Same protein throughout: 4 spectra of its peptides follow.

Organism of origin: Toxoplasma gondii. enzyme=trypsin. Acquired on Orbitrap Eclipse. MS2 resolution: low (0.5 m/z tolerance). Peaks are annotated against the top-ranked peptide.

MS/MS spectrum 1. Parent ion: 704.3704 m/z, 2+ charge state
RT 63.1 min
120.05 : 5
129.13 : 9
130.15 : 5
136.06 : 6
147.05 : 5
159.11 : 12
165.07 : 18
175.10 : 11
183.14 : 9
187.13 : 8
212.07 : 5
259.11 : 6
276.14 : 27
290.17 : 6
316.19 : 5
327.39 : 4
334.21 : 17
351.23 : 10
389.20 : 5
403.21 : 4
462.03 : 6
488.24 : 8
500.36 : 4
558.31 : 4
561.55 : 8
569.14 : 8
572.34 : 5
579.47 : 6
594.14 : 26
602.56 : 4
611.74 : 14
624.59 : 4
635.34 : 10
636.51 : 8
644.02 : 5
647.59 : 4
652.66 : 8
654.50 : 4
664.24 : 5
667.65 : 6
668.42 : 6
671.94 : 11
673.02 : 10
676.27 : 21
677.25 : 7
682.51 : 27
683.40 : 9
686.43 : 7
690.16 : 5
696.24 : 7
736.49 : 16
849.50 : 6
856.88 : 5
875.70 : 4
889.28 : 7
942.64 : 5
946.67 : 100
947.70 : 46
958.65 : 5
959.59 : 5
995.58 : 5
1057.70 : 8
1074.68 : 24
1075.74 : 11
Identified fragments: immonium F 120.05 | a2 159.11 | y1 175.10 | b2 187.13 | y2 290.17 | b3-H2O 316.19 | b3 334.21 | y3 389.20 | b4 462.03 | y4 488.24 | y10^2+ 611.74 | y5 635.34 | b6-H2O 654.50 | y6 736.49 | y7 849.50 | y8 946.67 | y8 13C 947.70 | y9-NH3 1057.70 | y9 1074.68 | y9 13C 1075.74
Sequence: SVM[Oxidation]QPITFVVDR
Confidence in the match: high

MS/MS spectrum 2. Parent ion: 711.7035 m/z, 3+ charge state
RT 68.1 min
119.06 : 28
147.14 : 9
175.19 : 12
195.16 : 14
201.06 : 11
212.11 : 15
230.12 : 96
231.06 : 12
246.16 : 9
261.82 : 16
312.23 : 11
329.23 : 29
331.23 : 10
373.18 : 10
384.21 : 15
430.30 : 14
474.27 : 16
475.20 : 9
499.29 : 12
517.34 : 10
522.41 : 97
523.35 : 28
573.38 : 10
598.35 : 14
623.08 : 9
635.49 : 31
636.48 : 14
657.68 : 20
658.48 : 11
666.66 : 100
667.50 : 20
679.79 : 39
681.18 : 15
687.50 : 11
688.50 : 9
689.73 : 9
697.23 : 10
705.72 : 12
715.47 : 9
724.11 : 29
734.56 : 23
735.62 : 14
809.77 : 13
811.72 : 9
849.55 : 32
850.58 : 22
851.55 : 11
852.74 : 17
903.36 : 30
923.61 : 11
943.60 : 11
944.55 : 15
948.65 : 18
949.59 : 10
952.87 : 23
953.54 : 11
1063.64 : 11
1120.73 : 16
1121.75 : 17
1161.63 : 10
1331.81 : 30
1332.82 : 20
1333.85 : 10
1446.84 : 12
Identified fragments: y1 175.19 | b2-H2O 212.11 | b2 230.12 | y4^2+ 261.82 | y2 312.23 | b3 329.23 | b4 430.30 | b5-H2O 499.29 | b5 517.34 | y4 522.41 | y4 13C 523.35 | y5 635.49 | y5 13C 636.48 | y12^2+ 666.66 | b7 687.50 | y13^2+ 724.11 | y6 734.56 | y6 13C 735.62 | y7 849.55 | y7 13C 850.58 | y16^2+ 852.74 | y17^2+ 903.36 | y18-H2O^2+ 943.60 | y8 948.65 | y8 13C 949.59 | y18^2+ 952.87 | y9 1063.64 | y10 1120.73 | y12 1331.81 | y12 13C 1332.82 | y13 1446.84
Sequence: TQVTSGIDPNGDVDVLPLHR
Confidence in the match: high

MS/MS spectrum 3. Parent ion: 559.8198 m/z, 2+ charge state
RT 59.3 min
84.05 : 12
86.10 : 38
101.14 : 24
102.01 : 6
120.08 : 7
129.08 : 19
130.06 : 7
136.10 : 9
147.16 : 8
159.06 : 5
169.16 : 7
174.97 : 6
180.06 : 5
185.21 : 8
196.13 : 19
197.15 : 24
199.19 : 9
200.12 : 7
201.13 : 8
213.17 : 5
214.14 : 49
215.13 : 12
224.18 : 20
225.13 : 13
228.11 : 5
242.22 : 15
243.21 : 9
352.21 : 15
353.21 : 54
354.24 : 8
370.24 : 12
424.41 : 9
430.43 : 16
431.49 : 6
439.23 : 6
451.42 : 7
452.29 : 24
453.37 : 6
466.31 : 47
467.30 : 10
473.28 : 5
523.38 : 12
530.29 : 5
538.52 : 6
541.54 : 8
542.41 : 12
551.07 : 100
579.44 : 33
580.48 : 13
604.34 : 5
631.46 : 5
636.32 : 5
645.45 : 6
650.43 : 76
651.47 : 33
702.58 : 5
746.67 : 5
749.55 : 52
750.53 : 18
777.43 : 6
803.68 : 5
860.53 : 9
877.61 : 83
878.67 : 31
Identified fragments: immonium L/I 86.10 | a1 101.14 | immonium F 120.08 | a2 214.14 | b2-H2O 224.18 | b2 242.22 | b3-H2O 352.21 | b3-NH3 353.21 | b3-NH3 13C 354.24 | b3 370.24 | y8-H2O^2+ 430.43 | y8^2+ 439.23 | b4-H2O 451.42 | b4-NH3 452.29 | b4-NH3 13C 453.37 | y4 466.31 | y4 13C 467.30 | b5-NH3 523.38 | parent-H2O^2+ 551.07 | y5 579.44 | y5 13C 580.48 | y6 650.43 | y6 13C 651.47 | y7 749.55 | y7 13C 750.53 | y8-NH3 860.53 | y8 877.61 | y8 13C 878.67
Sequence: QIQVALGSFR
Confidence in the match: high

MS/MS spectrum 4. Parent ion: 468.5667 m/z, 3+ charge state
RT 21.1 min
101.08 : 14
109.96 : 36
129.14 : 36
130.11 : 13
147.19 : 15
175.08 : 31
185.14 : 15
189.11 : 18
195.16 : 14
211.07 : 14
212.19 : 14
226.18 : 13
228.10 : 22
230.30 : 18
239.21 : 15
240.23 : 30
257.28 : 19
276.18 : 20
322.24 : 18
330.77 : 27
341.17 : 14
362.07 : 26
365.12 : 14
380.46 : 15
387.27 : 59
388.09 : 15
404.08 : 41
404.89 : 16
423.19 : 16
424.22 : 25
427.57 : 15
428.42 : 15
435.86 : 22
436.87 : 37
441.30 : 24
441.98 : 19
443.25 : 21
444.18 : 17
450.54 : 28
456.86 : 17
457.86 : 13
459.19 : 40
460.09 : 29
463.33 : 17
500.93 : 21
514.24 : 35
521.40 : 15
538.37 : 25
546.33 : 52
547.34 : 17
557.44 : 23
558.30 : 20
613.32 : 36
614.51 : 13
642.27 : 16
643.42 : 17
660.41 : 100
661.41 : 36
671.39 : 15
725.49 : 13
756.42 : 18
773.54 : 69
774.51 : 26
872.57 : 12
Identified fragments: a1 101.08 | immonium H 109.96 | y1 175.08 | y3^2+ 230.30 | b2-H2O 239.21 | b2 257.28 | y2 322.24 | y5^2+ 330.77 | y6^2+ 387.27 | b3 404.08 | b3 13C 404.89 | y7^2+ 436.87 | b4-H2O 443.25 | y3 459.19 | y9^2+ 500.93 | b5-H2O 514.24 | y4 546.33 | y4 13C 547.34 | y5-H2O 642.27 | y5 660.41 | y5 13C 661.41 | y6 773.54 | y6 13C 774.51 | y7 872.57
Sequence: QQM[Oxidation]GAVLNSHFR
Confidence in the match: high

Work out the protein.
Choline transporter-like protein (TGME49_220930, S8FAW6).

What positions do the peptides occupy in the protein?
QQMGAVLNSHFR (215-226), QIQVALGSFR (227-236), TQVTSGIDPNGDVDVLPLHR (389-408), SVMQPITFVVDR (525-536).

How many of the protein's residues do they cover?
A total of 54 of 687 residues (8%).